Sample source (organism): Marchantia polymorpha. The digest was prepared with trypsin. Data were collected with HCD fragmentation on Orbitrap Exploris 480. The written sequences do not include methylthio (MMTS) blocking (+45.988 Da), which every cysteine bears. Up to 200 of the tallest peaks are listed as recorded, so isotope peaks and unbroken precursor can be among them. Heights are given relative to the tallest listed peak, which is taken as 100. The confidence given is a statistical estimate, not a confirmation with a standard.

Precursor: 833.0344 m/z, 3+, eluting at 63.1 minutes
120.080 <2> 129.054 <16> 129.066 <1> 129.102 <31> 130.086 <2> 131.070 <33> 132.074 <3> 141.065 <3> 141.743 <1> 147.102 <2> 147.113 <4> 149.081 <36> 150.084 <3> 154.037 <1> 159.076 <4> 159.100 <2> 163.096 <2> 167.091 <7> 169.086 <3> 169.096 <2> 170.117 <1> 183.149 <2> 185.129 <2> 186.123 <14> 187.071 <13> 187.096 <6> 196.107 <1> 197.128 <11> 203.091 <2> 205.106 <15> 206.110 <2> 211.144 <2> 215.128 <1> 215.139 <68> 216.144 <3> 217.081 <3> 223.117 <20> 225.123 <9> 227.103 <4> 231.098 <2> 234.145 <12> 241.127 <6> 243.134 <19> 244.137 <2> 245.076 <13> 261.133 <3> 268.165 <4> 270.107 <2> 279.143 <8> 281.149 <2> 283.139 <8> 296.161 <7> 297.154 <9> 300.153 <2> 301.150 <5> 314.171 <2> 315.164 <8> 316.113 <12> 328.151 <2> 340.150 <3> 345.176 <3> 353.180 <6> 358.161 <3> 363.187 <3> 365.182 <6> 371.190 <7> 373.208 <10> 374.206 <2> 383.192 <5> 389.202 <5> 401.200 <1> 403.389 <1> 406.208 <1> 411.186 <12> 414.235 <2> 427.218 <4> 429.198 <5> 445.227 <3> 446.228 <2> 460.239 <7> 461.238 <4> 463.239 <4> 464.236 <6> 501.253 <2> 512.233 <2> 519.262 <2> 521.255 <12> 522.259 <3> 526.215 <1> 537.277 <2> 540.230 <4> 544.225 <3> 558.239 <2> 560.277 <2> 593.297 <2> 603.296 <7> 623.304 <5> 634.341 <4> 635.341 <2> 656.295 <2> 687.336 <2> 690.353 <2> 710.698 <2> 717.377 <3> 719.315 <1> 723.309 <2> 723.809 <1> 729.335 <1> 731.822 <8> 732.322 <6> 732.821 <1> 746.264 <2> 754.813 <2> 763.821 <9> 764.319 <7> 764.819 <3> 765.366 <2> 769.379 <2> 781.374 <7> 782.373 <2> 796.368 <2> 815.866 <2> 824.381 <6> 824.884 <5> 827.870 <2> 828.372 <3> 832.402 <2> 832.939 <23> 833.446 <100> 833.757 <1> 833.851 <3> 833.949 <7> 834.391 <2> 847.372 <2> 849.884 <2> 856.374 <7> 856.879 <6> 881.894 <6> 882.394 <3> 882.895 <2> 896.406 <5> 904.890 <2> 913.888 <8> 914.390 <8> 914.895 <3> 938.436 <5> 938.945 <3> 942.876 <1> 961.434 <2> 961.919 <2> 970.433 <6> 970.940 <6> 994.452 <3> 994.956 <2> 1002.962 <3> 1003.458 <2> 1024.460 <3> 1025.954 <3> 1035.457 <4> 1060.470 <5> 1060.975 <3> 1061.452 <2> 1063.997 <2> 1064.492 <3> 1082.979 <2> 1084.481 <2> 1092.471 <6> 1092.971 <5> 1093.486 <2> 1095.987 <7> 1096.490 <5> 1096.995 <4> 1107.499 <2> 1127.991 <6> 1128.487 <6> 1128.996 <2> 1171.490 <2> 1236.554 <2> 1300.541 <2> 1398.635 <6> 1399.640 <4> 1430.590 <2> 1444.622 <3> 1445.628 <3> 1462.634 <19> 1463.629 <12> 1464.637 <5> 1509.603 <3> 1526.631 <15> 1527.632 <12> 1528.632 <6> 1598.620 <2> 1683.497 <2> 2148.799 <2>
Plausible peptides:
  ELADELDGKPEEM(+15.99)QDM(+15.99)LGTESK: 99%
Modified residues: oxidation on M13 and oxidation on M16
Elemental formula: C101H165N25O44S2
Monoisotopic mass: 2496.0884 Da
Share of listed intensity explained: 47%
Bonds covered: 19 of 21
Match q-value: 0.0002
Neutral mass: 2496.081 Da
Matched peaks:
y1-H2O: 129.102
y1-NH3: 130.086
y1: 147.113
a2: 215.139
a2 isotope: 216.144
b2-H2O: 225.123
y2: 234.145
b2: 243.134
b2 isotope: 244.137
y5 2+: 261.133
b3-H2O: 296.161
internal-LAD: 300.153
internal-DGK: 301.150
b3: 314.171
internal-ADE: 316.113
internal-DEL-H2O: 340.150
y3-H2O: 345.176
internal-DEL: 358.161
y3: 363.187
a4: 401.200
b4-H2O: 411.186
internal-LDGK: 414.235
b4: 429.198
y4-H2O: 446.228
y4: 464.236
y5: 521.255
y5 isotope: 522.259
b5-H2O: 540.230
b5: 558.239
y6: 634.341
y6 isotope: 635.341
y7-CH4SO: 717.377
y13-CH4SO 2+: 731.822
y13-CH4SO 2+ isotope: 732.322
y13-CH4SO 2+ 2nd isotope: 732.821
internal-PEEM(+15.99)QD: 746.264
y13-H2O 2+: 754.813
y13 2+: 763.821
y13 2+ isotope: 764.319
y13 2+ 2nd isotope: 764.819
y7: 781.374
y7 isotope: 782.373
y15-CH4SO 2+: 824.381
y15-CH4SO 2+ isotope: 824.884
y14 2+: 827.870
y14 2+ isotope: 828.372
y8-CH4SO: 832.402
y15-H2O 2+: 847.372
y15 2+: 856.374
y15 2+ isotope: 856.879
y16-CH4SO 2+: 881.894
y16-CH4SO 2+ isotope: 882.394
y16-CH4SO 2+ 2nd isotope: 882.895
y8: 896.406
y16-H2O 2+: 904.890
y16 2+: 913.888
y16 2+ isotope: 914.390
y16 2+ 2nd isotope: 914.895
y17-CH4SO 2+: 938.436
y17-CH4SO 2+ isotope: 938.945
y17-H2O 2+: 961.434
y17-NH3 2+: 961.919
y17 2+: 970.433
y17 2+ isotope: 970.940
y9: 1024.460
y18-H2O 2+: 1025.954
y19-CH4SO 2+: 1060.470
y19-CH4SO 2+ isotope: 1060.975
y19 2+: 1092.471
y19 2+ isotope: 1092.971
y20-CH4SO 2+: 1095.987
y20-CH4SO 2+ isotope: 1096.490
y20-CH4SO 2+ 2nd isotope: 1096.995
y10-CH4SO: 1107.499
y20 2+: 1127.991
y20 2+ isotope: 1128.487
y20 2+ 2nd isotope: 1128.996
y10: 1171.490
y11: 1300.541
y13-CH4SO: 1462.634
y13-CH4SO isotope: 1463.629
y13-CH4SO 2nd isotope: 1464.637
y13-NH3: 1509.603
y13: 1526.631
y13 isotope: 1527.632
y13 2nd isotope: 1528.632